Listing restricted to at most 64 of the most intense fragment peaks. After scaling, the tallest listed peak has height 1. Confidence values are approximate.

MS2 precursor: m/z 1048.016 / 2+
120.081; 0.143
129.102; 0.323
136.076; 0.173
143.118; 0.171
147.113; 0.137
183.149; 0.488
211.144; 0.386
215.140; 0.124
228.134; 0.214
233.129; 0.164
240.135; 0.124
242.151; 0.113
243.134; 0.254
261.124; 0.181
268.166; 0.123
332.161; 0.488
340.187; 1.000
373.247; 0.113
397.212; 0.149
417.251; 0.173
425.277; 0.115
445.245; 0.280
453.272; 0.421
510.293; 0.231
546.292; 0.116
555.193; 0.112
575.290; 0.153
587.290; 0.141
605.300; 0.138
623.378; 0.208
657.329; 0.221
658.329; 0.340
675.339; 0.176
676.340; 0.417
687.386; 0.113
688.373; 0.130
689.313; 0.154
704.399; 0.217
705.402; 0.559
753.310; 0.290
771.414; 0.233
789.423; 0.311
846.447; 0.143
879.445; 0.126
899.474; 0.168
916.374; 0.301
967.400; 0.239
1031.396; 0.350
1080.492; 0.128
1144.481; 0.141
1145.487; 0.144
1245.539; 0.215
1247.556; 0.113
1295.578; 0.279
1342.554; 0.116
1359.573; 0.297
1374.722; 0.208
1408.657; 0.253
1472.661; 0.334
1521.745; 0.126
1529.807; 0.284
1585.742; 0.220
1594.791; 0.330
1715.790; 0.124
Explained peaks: 147.113 = y1; 753.310 = y7; 916.374 = y8; 1031.396 = y9; 1144.481 = y10; 1245.539 = y11; 1359.573 = y12; 1472.661 = y13; 1585.742 = y14; 268.166 = b3; 510.293 = b5; 623.378 = b6; 129.102 = y1-H2O; 689.313 = y7-CH4SO; 967.400 = y9-CH4SO; 1080.492 = y10-CH4SO; 1295.578 = y12-CH4SO; 1342.554 = y12-NH3; 1408.657 = y13-CH4SO; 1521.745 = y14-CH4SO; 143.118 = a2; 340.187 = int. PIE; 453.272 = int. IPIE; 136.076 = Imm-Y; 1145.487 = y10 iso1
Leading candidate: GIPIEIINTIDYGTM(ox)N(deam)GEK (99%)
PTMs: oxidation on M15 and deamidation on N16
Formula: C91H147N21O33S
Calculated monoisotopic mass: 2094.0191 Da
Bonds covered: 10 of 18
Neutral mass: 2094.017 Da

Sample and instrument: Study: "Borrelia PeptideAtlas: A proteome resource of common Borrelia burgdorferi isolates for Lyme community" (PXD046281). Sample: Borreliella burgdorferi. Recorded for this sample: run type: fraction series; strain: B31-5A4; extract: total proteome, high pH reversed-phase fractionation; fraction: fraction 1.